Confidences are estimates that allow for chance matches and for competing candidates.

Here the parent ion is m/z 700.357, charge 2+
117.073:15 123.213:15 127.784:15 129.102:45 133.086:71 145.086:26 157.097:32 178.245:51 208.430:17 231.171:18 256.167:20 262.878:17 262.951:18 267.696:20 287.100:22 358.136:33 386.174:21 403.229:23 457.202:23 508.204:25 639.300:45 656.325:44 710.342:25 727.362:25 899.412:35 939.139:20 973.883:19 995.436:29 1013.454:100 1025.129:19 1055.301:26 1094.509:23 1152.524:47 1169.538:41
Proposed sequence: QLDEGLAGDNVGVL
How sure: probable
Modified residues: none
Formula: C59H98N16O23
Share of listed intensity explained: 57%
Bond coverage: 5 of 13
Protein: Elongation factor Tu (tuf, P64030)
Taxon: Streptococcus pneumoniae
Stretches of unproven order: Q1-L6, G8-D9, V11-G12, V13-L14
Interpreted peaks:
ion	m/z
b10	1013.454
b12-NH3	1152.524
b6-NH3	639.300
int. VG-CO	129.102
b6	656.325
b12	1169.538
b9	899.412
int. AGDN	358.136
int. VG	157.097
b10-H2O	995.436
b7-NH3	710.342
b7	727.362
b11-H2O	1094.509
int. GDN	287.100
int. VGV	256.167
y2	231.171

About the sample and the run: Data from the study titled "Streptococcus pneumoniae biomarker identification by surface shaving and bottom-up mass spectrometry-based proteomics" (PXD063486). Taxon: Streptococcus pneumoniae. Conditions of this sample: strain: CCUG 17113; material: intact cells (surface-shaved peptides); medium: Columbia agar with 5% horse blood; time: 18 h (stationary phase); extract: trypsin surface shaving; method: Orbitrap Fusion Lumos, DDA. Proteolysis was carried out with trypsin.